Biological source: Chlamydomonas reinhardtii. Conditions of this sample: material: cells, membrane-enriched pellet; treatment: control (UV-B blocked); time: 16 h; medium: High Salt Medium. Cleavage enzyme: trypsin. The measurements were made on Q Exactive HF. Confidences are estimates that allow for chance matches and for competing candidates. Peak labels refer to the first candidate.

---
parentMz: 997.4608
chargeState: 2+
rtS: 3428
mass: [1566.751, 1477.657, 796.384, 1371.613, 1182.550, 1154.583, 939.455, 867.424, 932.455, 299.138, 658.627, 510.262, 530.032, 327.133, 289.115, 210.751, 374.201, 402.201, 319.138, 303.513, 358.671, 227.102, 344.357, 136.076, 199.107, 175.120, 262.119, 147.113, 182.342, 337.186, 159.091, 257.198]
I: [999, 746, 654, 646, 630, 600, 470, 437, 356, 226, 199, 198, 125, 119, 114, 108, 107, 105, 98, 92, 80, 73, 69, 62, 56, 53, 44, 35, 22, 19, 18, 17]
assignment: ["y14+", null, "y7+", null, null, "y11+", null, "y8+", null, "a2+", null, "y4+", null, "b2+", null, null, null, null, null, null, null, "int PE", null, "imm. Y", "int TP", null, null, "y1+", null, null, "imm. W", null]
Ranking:
  YYTPEWSTVASQASFEK: 0.90
Error: -1.7 ppm; Matched intensity: 46%; Precursor neutral mass: 1992.907 Da; Order not shown by the fragments: P4-W6, S7-V9, S11-A13, S14-E16